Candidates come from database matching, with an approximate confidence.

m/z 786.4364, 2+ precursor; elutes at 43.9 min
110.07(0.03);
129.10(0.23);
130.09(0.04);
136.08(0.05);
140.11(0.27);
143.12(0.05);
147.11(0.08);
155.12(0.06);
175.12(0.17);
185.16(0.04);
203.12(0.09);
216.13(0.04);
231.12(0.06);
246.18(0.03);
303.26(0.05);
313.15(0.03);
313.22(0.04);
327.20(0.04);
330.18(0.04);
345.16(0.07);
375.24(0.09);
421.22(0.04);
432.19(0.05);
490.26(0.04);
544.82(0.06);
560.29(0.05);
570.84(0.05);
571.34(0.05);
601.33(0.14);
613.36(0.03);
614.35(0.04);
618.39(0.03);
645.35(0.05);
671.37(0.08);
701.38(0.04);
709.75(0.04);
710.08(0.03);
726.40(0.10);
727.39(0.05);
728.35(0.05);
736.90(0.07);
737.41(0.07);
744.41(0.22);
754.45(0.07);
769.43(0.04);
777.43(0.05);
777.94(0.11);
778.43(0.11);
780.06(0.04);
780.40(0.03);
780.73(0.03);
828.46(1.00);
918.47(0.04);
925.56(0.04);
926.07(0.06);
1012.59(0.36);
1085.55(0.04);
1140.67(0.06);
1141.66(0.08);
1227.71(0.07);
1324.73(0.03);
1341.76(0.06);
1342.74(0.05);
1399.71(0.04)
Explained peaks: 175.12 (y1 +R) | 375.24 (y3 +VT) | 490.26 (y4 +D) | 828.46 (y7 +PQL) | 1012.59 (y8 +K[+56.0262]) | 1140.67 (y9 +K) | 570.84 (y9²⁺) | 1227.71 (y10 +S) | 614.35 (y10²⁺) | 1341.76 (y11 +N) | 671.37 (y11²⁺) | 736.90 (y12²⁺ +M) | 231.12 (b2 +VM) | 345.16 (b3 +N) | 432.19 (b4 +S) | 560.29 (b5 +K) | 744.41 (b6 +K[+56.0262]) | 1324.73 (y11-NH3) | 726.40 (b6-H2O) | 727.39 (b6-NH3) | 203.12 (a2) | 777.43 (precursor-H2O²⁺) | 216.13 (SK internal) | 313.22 (KK[+56.0262] internal) | 330.18 (NSK internal) | 737.41 (y12²⁺ 13C)
Interpretation: VMNSKK[+56.0262]PQLDVTR
Match confidence: 0.90
PTMs: propionylation on K6; Theoretical neutral mass: 1570.8501 Da; Error: +5.2 ppm; Backbone bonds with an ion: 9 of 12; Organism: Homo sapiens; Order taken from the database: P7-L9, V11-T12

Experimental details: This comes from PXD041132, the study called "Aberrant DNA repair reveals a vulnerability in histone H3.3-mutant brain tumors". The sample material stems from Homo sapiens. Digestion of the proteins employed trypsin. Spectra from Q Exactive HF, fragmentation method HCD.